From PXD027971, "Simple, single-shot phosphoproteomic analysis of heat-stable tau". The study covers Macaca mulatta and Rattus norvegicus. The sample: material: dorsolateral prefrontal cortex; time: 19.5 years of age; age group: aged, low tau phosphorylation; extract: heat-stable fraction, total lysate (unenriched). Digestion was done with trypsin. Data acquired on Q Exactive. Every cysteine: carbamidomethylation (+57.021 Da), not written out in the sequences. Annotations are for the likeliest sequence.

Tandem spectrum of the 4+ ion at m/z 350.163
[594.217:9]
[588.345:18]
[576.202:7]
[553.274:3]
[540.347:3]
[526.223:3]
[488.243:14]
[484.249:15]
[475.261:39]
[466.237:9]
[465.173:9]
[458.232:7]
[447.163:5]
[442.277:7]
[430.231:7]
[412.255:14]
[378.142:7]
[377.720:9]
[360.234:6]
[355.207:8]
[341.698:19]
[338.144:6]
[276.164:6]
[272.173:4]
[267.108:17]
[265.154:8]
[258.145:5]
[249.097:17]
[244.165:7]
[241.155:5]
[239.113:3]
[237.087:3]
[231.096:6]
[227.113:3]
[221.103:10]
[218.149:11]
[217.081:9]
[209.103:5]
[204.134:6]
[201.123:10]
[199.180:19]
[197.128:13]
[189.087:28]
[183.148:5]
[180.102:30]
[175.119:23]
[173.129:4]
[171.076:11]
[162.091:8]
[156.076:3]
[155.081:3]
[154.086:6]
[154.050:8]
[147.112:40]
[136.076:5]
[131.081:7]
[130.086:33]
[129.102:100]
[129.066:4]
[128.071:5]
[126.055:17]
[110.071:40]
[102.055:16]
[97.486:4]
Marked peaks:
- 147.11: y1 +K
- 218.15: y2 +A
- 355.21: y3 +H
- 484.25: y4 +E
- 162.09: y4+++
- 458.23: y8++
- 217.08: b2 +SE
- 129.10: y1-H2O
- 130.09: y1-NH3
- 201.12: y2-NH3
- 466.24: y4-H2O
- 465.17: b4-H2O
- 189.09: a2
- 338.14: EHA internal
- 102.06: Imm-E
- 110.07: Imm-H
Candidate: SEEHTDSKEHAK - 99%
Elemental formula: C56H88N18O24; Monoisotopic mass: 1396.6219 Da; Observed mass: 1396.623 Da; Residues whose order the peaks leave open: S1-E2, E3-H4, T5-K8